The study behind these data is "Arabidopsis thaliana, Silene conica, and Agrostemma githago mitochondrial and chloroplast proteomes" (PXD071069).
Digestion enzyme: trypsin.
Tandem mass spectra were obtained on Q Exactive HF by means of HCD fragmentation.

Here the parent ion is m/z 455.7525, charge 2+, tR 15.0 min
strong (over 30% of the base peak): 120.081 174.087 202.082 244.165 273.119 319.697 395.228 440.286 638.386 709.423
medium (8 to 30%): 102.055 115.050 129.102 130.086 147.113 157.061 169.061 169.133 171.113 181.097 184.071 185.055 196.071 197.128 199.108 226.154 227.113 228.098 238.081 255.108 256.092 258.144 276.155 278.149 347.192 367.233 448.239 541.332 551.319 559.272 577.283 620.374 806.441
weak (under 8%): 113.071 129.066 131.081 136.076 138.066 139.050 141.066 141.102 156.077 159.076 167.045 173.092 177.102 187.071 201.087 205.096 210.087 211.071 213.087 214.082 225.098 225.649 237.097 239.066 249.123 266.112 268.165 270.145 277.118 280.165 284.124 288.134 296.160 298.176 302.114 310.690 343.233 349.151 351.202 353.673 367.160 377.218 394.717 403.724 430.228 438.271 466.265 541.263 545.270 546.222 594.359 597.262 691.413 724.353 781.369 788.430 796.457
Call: NSAPTPVPK (prob. 0.99)
Elemental formula: C40H67N11O13 | Monoisotopic mass: 909.4920 Da | Mass error: -1.7 ppm | Intensity explained: 65% | Order not shown by the fragments: none
Ion assignments: 129.102 y1-H2O, 130.086 y1-NH3, 131.081 int SA-CO, 141.066 int SA-H2O, 147.113 y1, 159.076 int SA, 169.133 int PV-CO, 171.113 int PT-CO, 174.087 a2, 181.097 int PT-H2O, 184.071 b2-H2O, 185.055 b2-NH3, 197.128 int PV, 199.108 int PT, 202.082 b2, 226.154 y2-H2O, 244.165 y2, 255.108 b3-H2O, 256.092 b3-NH3, 270.145 int APT, 273.119 b3, 278.149 int PTP-H2O, 280.165 int TPV-H2O, 296.160 int PTP, 298.176 int TPV, 310.690 y6-H2O(2+), 319.697 y6(2+), 343.233 y3, 395.228 int PTPV, 440.286 y4, 541.332 y5, 620.374 y6-H2O, 638.386 y6, 691.413 y7-H2O, 709.423 y7, 796.457 y8
Further peaks fit a co-eluting peptide: EGFETAEK, charge 2, m/z 455.71; its peaks: 187.071 b2, 276.155 y2, 347.192 y3, 448.239 y4, 577.283 y5, 724.353 y6, 781.369 y7